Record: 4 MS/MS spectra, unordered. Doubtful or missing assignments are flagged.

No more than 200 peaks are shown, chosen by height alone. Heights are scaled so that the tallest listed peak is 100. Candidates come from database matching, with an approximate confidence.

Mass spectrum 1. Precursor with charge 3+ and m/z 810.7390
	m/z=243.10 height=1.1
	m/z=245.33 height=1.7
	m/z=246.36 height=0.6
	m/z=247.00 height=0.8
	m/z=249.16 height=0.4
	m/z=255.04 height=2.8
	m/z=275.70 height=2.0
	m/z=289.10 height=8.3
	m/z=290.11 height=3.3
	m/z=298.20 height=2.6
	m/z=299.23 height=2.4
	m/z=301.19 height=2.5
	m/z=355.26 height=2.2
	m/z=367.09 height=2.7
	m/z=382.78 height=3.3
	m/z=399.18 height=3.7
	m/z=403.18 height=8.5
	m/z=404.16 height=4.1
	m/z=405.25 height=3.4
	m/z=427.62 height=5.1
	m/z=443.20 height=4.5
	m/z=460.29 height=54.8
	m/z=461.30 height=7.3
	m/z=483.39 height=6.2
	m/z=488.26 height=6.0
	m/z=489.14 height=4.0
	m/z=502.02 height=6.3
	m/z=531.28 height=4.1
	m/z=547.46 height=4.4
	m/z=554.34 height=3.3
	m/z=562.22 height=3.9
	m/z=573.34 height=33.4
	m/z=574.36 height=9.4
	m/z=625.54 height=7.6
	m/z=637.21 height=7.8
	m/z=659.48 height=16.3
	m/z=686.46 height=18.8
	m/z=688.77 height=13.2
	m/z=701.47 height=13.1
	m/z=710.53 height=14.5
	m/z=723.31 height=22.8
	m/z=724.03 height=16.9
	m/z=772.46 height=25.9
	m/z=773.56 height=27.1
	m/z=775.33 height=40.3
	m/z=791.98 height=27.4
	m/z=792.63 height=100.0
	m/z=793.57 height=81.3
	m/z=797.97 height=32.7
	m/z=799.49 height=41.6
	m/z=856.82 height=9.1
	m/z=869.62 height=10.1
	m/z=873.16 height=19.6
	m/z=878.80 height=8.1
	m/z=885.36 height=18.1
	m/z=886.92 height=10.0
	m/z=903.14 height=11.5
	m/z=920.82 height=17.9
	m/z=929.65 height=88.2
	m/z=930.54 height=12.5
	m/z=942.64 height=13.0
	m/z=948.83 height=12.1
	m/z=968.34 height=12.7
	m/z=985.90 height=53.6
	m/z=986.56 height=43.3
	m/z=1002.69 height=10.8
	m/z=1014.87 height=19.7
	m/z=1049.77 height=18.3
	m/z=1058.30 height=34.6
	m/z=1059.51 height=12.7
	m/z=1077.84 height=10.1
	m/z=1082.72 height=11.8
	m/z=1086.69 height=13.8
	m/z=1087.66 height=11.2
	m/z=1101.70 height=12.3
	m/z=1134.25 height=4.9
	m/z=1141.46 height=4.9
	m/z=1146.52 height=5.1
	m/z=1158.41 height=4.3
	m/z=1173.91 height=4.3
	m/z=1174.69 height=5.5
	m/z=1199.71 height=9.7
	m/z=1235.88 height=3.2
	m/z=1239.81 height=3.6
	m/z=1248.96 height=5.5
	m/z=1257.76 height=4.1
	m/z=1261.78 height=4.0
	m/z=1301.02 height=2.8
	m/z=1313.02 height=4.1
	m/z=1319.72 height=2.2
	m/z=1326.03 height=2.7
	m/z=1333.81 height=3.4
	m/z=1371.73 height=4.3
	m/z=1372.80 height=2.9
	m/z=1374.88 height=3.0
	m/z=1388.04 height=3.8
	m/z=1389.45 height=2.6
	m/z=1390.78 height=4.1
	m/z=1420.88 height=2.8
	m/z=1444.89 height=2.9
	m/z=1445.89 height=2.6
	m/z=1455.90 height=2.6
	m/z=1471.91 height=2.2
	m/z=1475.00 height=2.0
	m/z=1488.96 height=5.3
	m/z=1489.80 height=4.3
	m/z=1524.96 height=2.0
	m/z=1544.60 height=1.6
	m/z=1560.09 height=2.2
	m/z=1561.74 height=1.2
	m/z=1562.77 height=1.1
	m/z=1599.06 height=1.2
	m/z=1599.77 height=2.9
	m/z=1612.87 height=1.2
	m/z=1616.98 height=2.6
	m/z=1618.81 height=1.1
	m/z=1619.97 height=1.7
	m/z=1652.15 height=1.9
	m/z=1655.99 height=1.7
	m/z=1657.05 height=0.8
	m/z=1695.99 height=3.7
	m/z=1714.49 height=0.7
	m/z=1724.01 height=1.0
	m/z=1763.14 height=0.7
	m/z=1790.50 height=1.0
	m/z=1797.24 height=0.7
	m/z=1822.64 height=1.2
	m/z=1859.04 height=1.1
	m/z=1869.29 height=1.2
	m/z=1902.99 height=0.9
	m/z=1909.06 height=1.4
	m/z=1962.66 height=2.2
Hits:
#1 DTVSQQINVTC(+57.02)E(+14.02)VQQLLGNNR [good]
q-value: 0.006
Ion assignments:
289.10 y2
298.20 b3-H2O
403.18 y3 or b4
460.29 y4
461.30 y4 isotope
531.28 b5
573.34 y5
574.36 y5 isotope
659.48 b6
686.46 y6
723.31 y12++
772.46 b7
873.16 b15++
886.92 y15++
929.65 b16++
942.64 y8
985.90 b17++
1014.87 y17++ or b18++
1058.30 y18++
1086.69 b10
1087.66 b10 isotope
1158.41 y20++
1371.73 b12-H2O
1372.80 b12-H2O isotope
1599.77 b14-NH3

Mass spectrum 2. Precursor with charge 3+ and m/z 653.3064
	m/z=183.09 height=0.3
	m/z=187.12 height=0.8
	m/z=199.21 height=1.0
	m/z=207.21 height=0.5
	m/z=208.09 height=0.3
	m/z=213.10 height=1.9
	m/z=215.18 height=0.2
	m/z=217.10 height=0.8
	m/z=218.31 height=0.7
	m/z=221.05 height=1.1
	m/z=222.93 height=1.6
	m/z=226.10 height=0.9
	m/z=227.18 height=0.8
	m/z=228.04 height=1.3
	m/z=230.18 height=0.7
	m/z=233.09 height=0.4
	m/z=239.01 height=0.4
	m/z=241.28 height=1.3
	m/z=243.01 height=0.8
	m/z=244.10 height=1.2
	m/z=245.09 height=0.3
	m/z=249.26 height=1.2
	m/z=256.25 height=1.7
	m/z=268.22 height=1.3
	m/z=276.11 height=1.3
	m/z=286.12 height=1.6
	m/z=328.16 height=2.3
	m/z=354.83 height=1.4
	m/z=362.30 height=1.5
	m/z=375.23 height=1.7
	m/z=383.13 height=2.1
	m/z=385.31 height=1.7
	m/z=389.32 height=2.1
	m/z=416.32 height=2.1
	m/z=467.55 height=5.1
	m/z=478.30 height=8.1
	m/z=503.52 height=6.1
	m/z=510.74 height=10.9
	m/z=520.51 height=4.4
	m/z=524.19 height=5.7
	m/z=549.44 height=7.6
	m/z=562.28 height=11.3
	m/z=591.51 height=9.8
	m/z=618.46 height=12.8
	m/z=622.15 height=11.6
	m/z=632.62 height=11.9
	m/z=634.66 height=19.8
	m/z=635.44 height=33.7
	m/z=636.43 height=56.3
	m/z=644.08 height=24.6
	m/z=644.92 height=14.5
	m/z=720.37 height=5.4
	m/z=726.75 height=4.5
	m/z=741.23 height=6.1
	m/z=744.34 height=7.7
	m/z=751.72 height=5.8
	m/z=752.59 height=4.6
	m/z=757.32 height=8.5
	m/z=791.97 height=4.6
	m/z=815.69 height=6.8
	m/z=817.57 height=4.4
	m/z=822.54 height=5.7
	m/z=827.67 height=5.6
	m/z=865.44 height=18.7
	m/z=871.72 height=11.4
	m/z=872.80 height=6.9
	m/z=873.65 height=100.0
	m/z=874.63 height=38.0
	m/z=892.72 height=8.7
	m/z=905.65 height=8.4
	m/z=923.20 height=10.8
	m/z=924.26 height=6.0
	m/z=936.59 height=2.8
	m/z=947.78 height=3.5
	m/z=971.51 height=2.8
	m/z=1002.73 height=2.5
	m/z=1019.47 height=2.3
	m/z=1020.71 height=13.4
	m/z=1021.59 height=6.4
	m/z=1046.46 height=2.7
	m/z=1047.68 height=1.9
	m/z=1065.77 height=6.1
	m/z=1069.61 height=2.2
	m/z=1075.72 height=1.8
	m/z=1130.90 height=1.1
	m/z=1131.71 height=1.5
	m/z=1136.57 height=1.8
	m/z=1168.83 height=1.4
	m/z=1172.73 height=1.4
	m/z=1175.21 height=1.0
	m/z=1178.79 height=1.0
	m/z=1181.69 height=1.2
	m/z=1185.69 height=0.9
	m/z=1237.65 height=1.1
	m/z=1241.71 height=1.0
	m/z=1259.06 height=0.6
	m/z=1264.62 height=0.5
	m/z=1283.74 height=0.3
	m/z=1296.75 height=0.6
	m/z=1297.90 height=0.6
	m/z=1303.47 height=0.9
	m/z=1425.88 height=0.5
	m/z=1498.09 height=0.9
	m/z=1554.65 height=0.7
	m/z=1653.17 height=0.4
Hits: no peptide assigned

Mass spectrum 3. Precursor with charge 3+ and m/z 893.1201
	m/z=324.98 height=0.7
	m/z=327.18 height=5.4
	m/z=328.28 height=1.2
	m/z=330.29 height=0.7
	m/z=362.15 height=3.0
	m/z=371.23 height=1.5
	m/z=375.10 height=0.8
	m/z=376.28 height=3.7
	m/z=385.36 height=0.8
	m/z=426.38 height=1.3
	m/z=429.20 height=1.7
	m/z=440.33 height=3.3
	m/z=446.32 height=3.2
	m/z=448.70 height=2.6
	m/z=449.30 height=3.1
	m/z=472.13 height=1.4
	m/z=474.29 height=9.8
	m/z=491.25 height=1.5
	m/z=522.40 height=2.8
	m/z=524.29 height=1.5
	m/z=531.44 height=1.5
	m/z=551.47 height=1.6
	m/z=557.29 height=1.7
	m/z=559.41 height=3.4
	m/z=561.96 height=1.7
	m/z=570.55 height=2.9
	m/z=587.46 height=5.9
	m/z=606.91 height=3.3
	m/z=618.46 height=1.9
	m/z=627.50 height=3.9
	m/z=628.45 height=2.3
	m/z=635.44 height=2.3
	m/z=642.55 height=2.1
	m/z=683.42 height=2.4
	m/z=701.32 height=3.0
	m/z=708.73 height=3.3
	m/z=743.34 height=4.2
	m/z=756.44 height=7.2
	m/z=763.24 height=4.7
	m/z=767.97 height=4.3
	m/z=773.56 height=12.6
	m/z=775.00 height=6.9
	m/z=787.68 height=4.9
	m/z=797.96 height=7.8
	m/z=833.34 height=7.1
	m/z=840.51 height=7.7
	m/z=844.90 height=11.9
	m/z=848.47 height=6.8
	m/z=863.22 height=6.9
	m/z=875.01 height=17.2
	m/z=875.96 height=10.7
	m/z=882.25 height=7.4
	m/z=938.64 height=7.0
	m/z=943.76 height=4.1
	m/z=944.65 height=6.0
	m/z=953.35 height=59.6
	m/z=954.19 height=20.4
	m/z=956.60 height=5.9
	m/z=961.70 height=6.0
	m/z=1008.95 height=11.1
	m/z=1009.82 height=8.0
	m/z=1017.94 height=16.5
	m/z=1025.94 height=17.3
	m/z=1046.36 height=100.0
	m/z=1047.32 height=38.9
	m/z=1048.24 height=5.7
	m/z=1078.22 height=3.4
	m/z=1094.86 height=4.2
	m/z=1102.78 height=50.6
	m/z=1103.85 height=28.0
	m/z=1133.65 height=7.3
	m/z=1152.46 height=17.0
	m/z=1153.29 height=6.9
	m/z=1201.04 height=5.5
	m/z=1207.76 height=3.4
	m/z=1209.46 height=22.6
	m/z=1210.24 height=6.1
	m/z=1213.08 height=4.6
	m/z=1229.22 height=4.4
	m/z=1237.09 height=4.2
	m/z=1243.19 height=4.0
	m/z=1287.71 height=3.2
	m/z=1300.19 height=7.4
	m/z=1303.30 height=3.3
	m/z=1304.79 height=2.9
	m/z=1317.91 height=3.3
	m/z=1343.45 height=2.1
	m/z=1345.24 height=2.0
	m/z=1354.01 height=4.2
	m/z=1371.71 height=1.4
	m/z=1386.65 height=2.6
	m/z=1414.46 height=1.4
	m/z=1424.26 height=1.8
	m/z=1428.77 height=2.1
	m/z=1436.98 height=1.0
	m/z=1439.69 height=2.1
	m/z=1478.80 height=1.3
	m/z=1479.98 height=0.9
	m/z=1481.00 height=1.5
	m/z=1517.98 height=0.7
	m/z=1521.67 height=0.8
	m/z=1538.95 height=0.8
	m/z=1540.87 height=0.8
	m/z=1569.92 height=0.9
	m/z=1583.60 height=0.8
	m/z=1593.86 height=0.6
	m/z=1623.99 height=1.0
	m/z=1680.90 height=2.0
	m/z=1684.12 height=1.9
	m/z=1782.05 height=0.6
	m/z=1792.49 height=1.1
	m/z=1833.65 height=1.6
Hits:
#1 IFNVLGEPVDDLGPVDTGTTS(+27.99)PIHR [speculative]
#2 IFNVLGEPVDDLGPVDTGT(+27.99)TSPIHR [speculative]
#3 IFNVLGEPVDDLGPVDTGTT(+27.99)SPIHR [speculative]
Localization is not certain.
Ion assignments (first sequence):
448.70 y8++
474.29 b4
522.40 y4
587.46 b5
683.42 y13++
756.44 b7-NH3
773.56 b7
953.35 y18++
1008.95 y19-NH3++ or y19-H2O++
1017.94 y19++
1046.36 y20++
1102.78 y21++
1152.46 y22++
1209.46 y23++
1478.80 y14
1479.98 y14 isotope

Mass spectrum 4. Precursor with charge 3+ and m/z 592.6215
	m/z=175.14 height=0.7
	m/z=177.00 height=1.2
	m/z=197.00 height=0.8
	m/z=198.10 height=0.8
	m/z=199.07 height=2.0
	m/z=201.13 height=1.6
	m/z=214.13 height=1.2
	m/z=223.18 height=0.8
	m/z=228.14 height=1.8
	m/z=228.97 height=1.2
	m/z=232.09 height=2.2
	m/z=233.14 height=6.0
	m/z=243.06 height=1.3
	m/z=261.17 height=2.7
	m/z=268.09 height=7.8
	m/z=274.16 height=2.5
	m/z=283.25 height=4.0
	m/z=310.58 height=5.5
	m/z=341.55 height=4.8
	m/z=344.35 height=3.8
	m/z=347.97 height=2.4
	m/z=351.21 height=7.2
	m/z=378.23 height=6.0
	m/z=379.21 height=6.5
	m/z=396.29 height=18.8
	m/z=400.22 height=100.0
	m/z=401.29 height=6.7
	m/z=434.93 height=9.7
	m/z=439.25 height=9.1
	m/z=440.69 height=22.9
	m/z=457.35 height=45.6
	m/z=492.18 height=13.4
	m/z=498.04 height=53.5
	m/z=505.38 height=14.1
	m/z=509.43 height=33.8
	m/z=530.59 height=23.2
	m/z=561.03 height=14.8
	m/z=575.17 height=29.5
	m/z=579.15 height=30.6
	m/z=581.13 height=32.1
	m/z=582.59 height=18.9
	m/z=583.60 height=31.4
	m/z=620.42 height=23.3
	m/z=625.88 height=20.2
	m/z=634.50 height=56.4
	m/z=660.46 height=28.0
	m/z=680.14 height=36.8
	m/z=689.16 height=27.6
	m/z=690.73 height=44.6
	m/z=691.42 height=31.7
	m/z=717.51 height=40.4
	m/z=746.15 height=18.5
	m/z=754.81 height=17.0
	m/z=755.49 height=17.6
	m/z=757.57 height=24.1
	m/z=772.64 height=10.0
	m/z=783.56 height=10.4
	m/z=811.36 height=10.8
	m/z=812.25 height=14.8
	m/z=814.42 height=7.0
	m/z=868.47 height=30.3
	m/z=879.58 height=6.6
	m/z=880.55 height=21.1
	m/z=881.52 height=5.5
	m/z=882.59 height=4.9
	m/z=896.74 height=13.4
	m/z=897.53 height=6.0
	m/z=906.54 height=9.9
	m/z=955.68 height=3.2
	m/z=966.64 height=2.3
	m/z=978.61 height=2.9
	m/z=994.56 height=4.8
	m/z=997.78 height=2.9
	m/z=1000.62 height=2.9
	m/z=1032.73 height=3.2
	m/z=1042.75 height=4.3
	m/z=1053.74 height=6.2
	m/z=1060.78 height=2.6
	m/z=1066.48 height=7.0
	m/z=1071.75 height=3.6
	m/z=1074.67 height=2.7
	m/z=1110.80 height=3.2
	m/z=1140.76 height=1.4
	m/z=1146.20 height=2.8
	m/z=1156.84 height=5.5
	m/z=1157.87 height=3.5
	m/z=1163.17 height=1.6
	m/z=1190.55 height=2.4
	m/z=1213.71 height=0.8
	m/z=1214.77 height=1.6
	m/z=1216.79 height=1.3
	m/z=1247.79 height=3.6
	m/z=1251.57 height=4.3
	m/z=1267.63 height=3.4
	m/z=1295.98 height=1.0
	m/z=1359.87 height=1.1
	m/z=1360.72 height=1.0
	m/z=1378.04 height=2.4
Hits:
#1 GPLQLSWNYN(-17.03)YGPAGR [speculative]
#2 GPIQLSWNYN(-17.03)YGPAGR [speculative]
I/L variants: identical fragment masses.
Ion assignments (first sequence):
232.09 y2
378.23 b4-H2O
379.21 b4-NH3
396.29 b4
400.22 y4
401.29 y4 isotope
439.25 y5-H2O
440.69 y8++
457.35 y5
498.04 y9++
509.43 b5
530.59 b9++
579.15 b10++
620.42 y6
634.50 y11++
660.46 b11++
680.14 b12-H2O++
689.16 b12++
690.73 y12++
717.51 y7
746.15 y13-H2O++
754.81 y13++
811.36 y14++
879.58 b8-NH3
880.55 y8
881.52 y8 isotope
994.56 y9
1267.63 y11

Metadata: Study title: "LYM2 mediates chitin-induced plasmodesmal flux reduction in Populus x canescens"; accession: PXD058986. Sample organism: Populus tremula x Populus alba. Experimental condition: strain: INRA 717-1B4; material: leaf; extract: chitin bead affinity pull-down, SDS-PAGE gel slice in-gel tryptic digest. Proteins were subjected to digestion with trypsin. Acquisition instrument: LTQ Orbitrap Velos. Expect fragment mass errors of up to 0.5 m/z.